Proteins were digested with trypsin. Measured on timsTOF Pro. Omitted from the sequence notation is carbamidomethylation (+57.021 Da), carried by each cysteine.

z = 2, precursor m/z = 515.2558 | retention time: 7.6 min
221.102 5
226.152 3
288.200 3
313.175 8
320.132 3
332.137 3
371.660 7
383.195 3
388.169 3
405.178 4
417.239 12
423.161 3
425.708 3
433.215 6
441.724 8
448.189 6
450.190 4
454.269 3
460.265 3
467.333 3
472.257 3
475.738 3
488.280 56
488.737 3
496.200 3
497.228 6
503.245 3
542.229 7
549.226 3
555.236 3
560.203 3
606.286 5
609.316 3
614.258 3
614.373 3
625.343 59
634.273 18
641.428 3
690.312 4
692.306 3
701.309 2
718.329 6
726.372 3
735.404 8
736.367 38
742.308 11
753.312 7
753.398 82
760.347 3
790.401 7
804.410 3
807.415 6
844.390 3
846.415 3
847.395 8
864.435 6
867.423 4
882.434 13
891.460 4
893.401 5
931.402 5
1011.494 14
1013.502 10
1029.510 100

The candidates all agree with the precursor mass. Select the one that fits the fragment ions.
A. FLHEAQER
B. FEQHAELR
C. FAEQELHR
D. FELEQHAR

Answer: B (FEQHAELR). In terms of matched b and y ions, the counts are 2 for A, 12 for B, 3 for C and 3 for D.

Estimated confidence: almost certain
Peak annotations: parent 1029.510 | y6 753.398 | y5 625.343 | y4 488.280 | y6-NH3 736.367 | y7 882.434 | y3 417.239 | b6 742.308 | y6-H2O 735.404 | y7++ 441.724 | y5++ 313.175 | b4 542.229 | b6++ 371.660 | y7-NH3++ 433.215 | y7-H2O 864.435 | b3 405.178 | y2 288.200